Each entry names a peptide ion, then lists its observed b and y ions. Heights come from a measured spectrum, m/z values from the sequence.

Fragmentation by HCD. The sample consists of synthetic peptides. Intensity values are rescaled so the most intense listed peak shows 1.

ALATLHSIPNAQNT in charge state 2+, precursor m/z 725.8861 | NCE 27
moz = 1266.644 | rel = 0.03 | assignment = y12+ / moz = 1217.664 | rel = 0.39 | assignment = b12+ / moz = 1195.607 | rel = 0.02 | assignment = y11+ / moz = 1089.605 | rel = 0.30 | assignment = b11+ / moz = 1018.568 | rel = 0.18 | assignment = b10+ / moz = 981.475 | rel = 0.02 | assignment = y9+ / moz = 904.525 | rel = 0.05 | assignment = b9+ / moz = 807.472 | rel = 1.00 | assignment = b8+
moz = 694.388 | rel = 0.32 | assignment = b7+ / moz = 666.357 | rel = 0.12 | assignment = b13++ / moz = 644.300 | rel = 0.83 | assignment = y6+ / moz = 609.336 | rel = 0.06 | assignment = b12++ / moz = 607.356 | rel = 0.22 | assignment = b6+ / moz = 547.247 | rel = 0.02 | assignment = y5+ / moz = 545.306 | rel = 0.18 | assignment = b11++ / moz = 509.788 | rel = 0.10 | assignment = b10++
moz = 470.297 | rel = 0.04 | assignment = b5+ / moz = 452.766 | rel = 0.03 | assignment = b9++ / moz = 433.204 | rel = 0.05 | assignment = y4+ / moz = 362.167 | rel = 0.16 | assignment = y3+ / moz = 357.213 | rel = 0.06 | assignment = b4+ / moz = 256.166 | rel = 0.06 | assignment = b3+ / moz = 234.108 | rel = 0.48 | assignment = y2+ / moz = 185.128 | rel = 0.19 | assignment = b2+
moz = 120.066 | rel = 0.05 | assignment = y1+

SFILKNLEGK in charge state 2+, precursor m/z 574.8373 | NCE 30
moz = 1002.562 | rel = 0.02 | assignment = b9+ / moz = 945.540 | rel = 0.14 | assignment = b8+ / moz = 914.567 | rel = 0.57 | assignment = y8+ / moz = 816.498 | rel = 0.07 | assignment = b7+ / moz = 801.483 | rel = 1.00 | assignment = y7+ / moz = 703.414 | rel = 0.06 | assignment = b6+ / moz = 688.399 | rel = 0.69 | assignment = y6+ / moz = 560.304 | rel = 0.32 | assignment = y5+
moz = 531.321 | rel = 0.17 | assignment = y9++ / moz = 461.276 | rel = 0.06 | assignment = b4+ / moz = 457.787 | rel = 0.61 | assignment = y8++ / moz = 446.261 | rel = 0.08 | assignment = y4+ / moz = 401.245 | rel = 0.09 | assignment = y7++ / moz = 348.192 | rel = 0.50 | assignment = b3+ / moz = 344.703 | rel = 0.03 | assignment = y6++ / moz = 333.177 | rel = 0.09 | assignment = y3+
moz = 235.108 | rel = 0.82 | assignment = b2+ / moz = 204.134 | rel = 0.55 | assignment = y2+ / moz = 147.113 | rel = 0.09 | assignment = y1+

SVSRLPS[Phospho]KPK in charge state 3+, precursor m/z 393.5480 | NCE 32
moz = 543.325 | rel = 0.04 | assignment = b5+ / moz = 496.768 | rel = 0.05 | assignment = y8++ / moz = 430.241 | rel = 0.08 | assignment = b4+ / moz = 372.261 | rel = 0.04 | assignment = y3+ / moz = 244.166 | rel = 1.00 | assignment = y2+ / moz = 215.624 | rel = 0.02 | assignment = b4++ / moz = 187.108 | rel = 0.25 | assignment = b2+ / moz = 147.113 | rel = 0.21 | assignment = y1+

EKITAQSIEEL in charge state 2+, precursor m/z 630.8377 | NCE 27
moz = 1129.573 | rel = 0.64 | assignment = b10+ / moz = 1000.531 | rel = 1.00 | assignment = b9+ / moz = 871.488 | rel = 0.62 | assignment = b8+ / moz = 789.399 | rel = 0.14 | assignment = y7+ / moz = 758.404 | rel = 0.31 | assignment = b7+ / moz = 718.362 | rel = 0.10 | assignment = y6+ / moz = 671.372 | rel = 0.40 | assignment = b6+ / moz = 590.303 | rel = 0.17 | assignment = y5+
moz = 565.290 | rel = 0.36 | assignment = b10++ / moz = 543.314 | rel = 0.17 | assignment = b5+ / moz = 500.769 | rel = 0.26 | assignment = b9++ / moz = 472.277 | rel = 0.26 | assignment = b4+ / moz = 390.187 | rel = 0.29 | assignment = y3+ / moz = 371.229 | rel = 0.29 | assignment = b3+ / moz = 261.145 | rel = 0.34 | assignment = y2+ / moz = 258.145 | rel = 0.16 | assignment = b2+
moz = 132.102 | rel = 0.98 | assignment = y1+

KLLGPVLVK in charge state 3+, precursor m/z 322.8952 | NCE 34
moz = 612.408 | rel = 0.01 | assignment = y6+ / moz = 608.413 | rel = 0.03 | assignment = b6+ / moz = 555.386 | rel = 0.01 | assignment = y5+ / moz = 509.345 | rel = 0.09 | assignment = b5+ / moz = 458.334 | rel = 0.12 | assignment = y4+ / moz = 412.292 | rel = 1.00 | assignment = b4+ / moz = 359.265 | rel = 0.32 | assignment = y3+ / moz = 355.270 | rel = 0.05 | assignment = b3+
moz = 278.197 | rel = 0.03 | assignment = y5++ / moz = 246.181 | rel = 0.48 | assignment = y2+ / moz = 242.186 | rel = 0.06 | assignment = b2+ / moz = 180.136 | rel = 0.02 | assignment = y3++ / moz = 147.113 | rel = 0.79 | assignment = y1+

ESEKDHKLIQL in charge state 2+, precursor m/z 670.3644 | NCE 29
moz = 1080.568 | rel = 0.59 | assignment = b9+ / moz = 994.604 | rel = 0.09 | assignment = y8+ / moz = 967.484 | rel = 0.27 | assignment = b8+ / moz = 866.509 | rel = 0.14 | assignment = y7+ / moz = 854.400 | rel = 0.18 | assignment = b7+ / moz = 751.482 | rel = 0.16 | assignment = y6+ / moz = 726.305 | rel = 0.11 | assignment = b6+ / moz = 614.424 | rel = 0.11 | assignment = y5+
moz = 605.843 | rel = 0.16 | assignment = y10++ / moz = 604.817 | rel = 1.00 | assignment = b10++ / moz = 589.246 | rel = 0.14 | assignment = b5+ / moz = 562.327 | rel = 0.09 | assignment = y9++ / moz = 540.788 | rel = 0.34 | assignment = b9++ / moz = 497.806 | rel = 0.07 | assignment = y8++ / moz = 486.329 | rel = 0.05 | assignment = y4+ / moz = 484.246 | rel = 0.16 | assignment = b8++
moz = 474.219 | rel = 0.07 | assignment = b4+ / moz = 427.704 | rel = 0.07 | assignment = b7++ / moz = 373.245 | rel = 0.14 | assignment = y3+ / moz = 346.124 | rel = 0.04 | assignment = b3+ / moz = 260.160 | rel = 0.59 | assignment = y2+ / moz = 217.082 | rel = 0.05 | assignment = b2+ / moz = 132.102 | rel = 0.05 | assignment = y1+

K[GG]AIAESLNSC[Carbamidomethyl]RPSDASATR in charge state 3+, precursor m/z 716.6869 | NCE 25
moz = 953.458 | rel = 0.24 | assignment = y18++ / moz = 917.939 | rel = 1.00 | assignment = y17++ / moz = 861.397 | rel = 0.92 | assignment = y16++ / moz = 827.462 | rel = 0.01 | assignment = b7+ / moz = 825.879 | rel = 0.28 | assignment = y15++ / moz = 822.394 | rel = 0.05 | assignment = b14++ / moz = 804.385 | rel = 0.03 | assignment = y8+ / moz = 761.357 | rel = 0.21 | assignment = y14++
moz = 717.841 | rel = 0.04 | assignment = y13++ / moz = 707.332 | rel = 0.02 | assignment = y7+ / moz = 672.838 | rel = 0.01 | assignment = b11++ / moz = 661.299 | rel = 0.05 | assignment = y12++ / moz = 627.346 | rel = 0.03 | assignment = b5+ / moz = 604.278 | rel = 0.03 | assignment = y11++ / moz = 505.273 | rel = 0.07 | assignment = y5+ / moz = 498.303 | rel = 0.07 | assignment = b4+
moz = 427.266 | rel = 0.28 | assignment = b3+ / moz = 314.182 | rel = 0.19 | assignment = b2+ / moz = 175.119 | rel = 0.01 | assignment = y1+

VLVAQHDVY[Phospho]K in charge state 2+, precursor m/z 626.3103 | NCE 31
moz = 1152.545 | rel = 0.06 | assignment = y9+ / moz = 1105.508 | rel = 0.06 | assignment = b9+ / moz = 1039.461 | rel = 0.66 | assignment = y8+ / moz = 940.392 | rel = 0.80 | assignment = y7+ / moz = 869.355 | rel = 0.06 | assignment = y6+ / moz = 862.478 | rel = 0.07 | assignment = b8+ / moz = 763.410 | rel = 0.11 | assignment = b7+ / moz = 741.297 | rel = 0.52 | assignment = y5+
moz = 648.383 | rel = 0.03 | assignment = b6+ / moz = 604.238 | rel = 0.26 | assignment = y4+ / moz = 576.776 | rel = 0.47 | assignment = y9++ / moz = 520.234 | rel = 0.81 | assignment = y8++ / moz = 511.324 | rel = 0.02 | assignment = b5+ / moz = 489.211 | rel = 0.17 | assignment = y3+ / moz = 470.700 | rel = 0.34 | assignment = y7++ / moz = 435.181 | rel = 0.05 | assignment = y6++
moz = 390.142 | rel = 0.25 | assignment = y2+ / moz = 383.265 | rel = 0.07 | assignment = b4+ / moz = 371.152 | rel = 0.07 | assignment = y5++ / moz = 312.228 | rel = 0.25 | assignment = b3+ / moz = 213.160 | rel = 1.00 | assignment = b2+ / moz = 147.113 | rel = 0.14 | assignment = y1+

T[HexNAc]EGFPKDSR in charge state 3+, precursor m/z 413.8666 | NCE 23
moz = 935.458 | rel = 0.02 | assignment = y8+ / moz = 806.416 | rel = 0.40 | assignment = y7+ / moz = 749.394 | rel = 0.03 | assignment = y6+ / moz = 602.326 | rel = 0.79 | assignment = y5+ / moz = 505.273 | rel = 0.05 | assignment = y4+ / moz = 468.233 | rel = 0.15 | assignment = y8++ / moz = 403.711 | rel = 0.41 | assignment = y7++ / moz = 377.178 | rel = 0.04 | assignment = y3+
moz = 375.201 | rel = 0.06 | assignment = y6++ / moz = 301.666 | rel = 0.15 | assignment = y5++ / moz = 262.151 | rel = 1.00 | assignment = y2+

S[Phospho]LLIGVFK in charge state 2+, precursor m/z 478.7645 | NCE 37
moz = 789.523 | rel = 0.05 | assignment = y7+ / moz = 676.439 | rel = 0.47 | assignment = y6+ / moz = 563.355 | rel = 0.77 | assignment = y5+ / moz = 450.271 | rel = 0.78 | assignment = y4+ / moz = 394.174 | rel = 0.10 | assignment = b3+ / moz = 393.250 | rel = 0.12 | assignment = y3+ / moz = 294.181 | rel = 1.00 | assignment = y2+ / moz = 281.090 | rel = 0.08 | assignment = b2+
moz = 147.113 | rel = 0.36 | assignment = y1+

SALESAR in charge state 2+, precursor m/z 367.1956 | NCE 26
moz = 646.352 | rel = 0.07 | assignment = y6+ / moz = 575.315 | rel = 1.00 | assignment = y5+ / moz = 462.231 | rel = 0.83 | assignment = y4+ / moz = 333.188 | rel = 0.47 | assignment = y3+ / moz = 288.161 | rel = 0.10 | assignment = y5++ / moz = 272.160 | rel = 0.05 | assignment = b3+ / moz = 246.156 | rel = 0.03 | assignment = y2+ / moz = 175.119 | rel = 0.16 | assignment = y1+
moz = 159.076 | rel = 0.33 | assignment = b2+

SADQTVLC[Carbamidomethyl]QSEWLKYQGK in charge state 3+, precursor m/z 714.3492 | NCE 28
moz = 1539.762 | rel = 0.10 | assignment = y12+ / moz = 1426.678 | rel = 0.15 | assignment = y11+ / moz = 1266.648 | rel = 0.13 | assignment = y10+ / moz = 1138.589 | rel = 0.24 | assignment = y9+ / moz = 1051.557 | rel = 0.06 | assignment = y8+ / moz = 991.986 | rel = 0.37 | assignment = y16++ / moz = 934.472 | rel = 0.15 | assignment = y15++ / moz = 922.515 | rel = 0.20 | assignment = y7+
moz = 870.443 | rel = 0.67 | assignment = y14++ / moz = 819.919 | rel = 0.53 | assignment = y13++ / moz = 770.385 | rel = 0.97 | assignment = y12++ / moz = 736.435 | rel = 0.12 | assignment = y6+ / moz = 713.843 | rel = 1.00 | assignment = y11++ / moz = 633.828 | rel = 0.14 | assignment = y10++ / moz = 623.351 | rel = 0.22 | assignment = y5+ / moz = 503.210 | rel = 0.11 | assignment = b5+
moz = 495.256 | rel = 0.33 | assignment = y4+ / moz = 402.162 | rel = 0.06 | assignment = b4+ / moz = 332.193 | rel = 0.13 | assignment = y3+ / moz = 274.103 | rel = 0.19 | assignment = b3+ / moz = 204.134 | rel = 0.23 | assignment = y2+ / moz = 159.076 | rel = 0.54 | assignment = b2+ / moz = 147.113 | rel = 0.20 | assignment = y1+